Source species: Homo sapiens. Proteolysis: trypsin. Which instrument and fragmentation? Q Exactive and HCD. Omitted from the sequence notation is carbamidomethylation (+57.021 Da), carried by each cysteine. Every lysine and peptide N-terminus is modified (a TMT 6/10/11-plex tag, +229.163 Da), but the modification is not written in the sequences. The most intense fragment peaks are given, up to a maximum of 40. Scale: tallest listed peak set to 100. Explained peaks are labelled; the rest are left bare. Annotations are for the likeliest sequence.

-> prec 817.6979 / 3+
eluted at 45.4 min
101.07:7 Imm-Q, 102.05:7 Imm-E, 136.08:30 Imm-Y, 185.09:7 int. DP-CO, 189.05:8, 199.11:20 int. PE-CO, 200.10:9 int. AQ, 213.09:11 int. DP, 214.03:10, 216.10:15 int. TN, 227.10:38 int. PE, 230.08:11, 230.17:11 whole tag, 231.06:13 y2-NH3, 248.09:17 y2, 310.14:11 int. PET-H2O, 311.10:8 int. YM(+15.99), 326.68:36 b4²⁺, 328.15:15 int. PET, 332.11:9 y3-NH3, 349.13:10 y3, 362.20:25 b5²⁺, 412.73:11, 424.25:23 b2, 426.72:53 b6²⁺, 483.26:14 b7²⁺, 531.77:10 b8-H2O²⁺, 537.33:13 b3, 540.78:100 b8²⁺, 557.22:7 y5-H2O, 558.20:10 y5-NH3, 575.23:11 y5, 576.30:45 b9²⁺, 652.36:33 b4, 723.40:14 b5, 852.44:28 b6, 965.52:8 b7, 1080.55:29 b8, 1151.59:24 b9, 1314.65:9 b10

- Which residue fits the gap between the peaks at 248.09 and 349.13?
  A difference of 101.04 is observed; it matches threonine (T), residue mass 101.05.

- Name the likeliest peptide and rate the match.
  GHLDAELDAYM(+15.99)AQTDPETND
How sure: 0.99

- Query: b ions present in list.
  b2, b3, b4, b5, b6, b7, b8, b9 and b10.

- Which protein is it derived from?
  Chromatin target of PRMT1 protein (CHTOP, Q9Y3Y2), residues 229 to 248.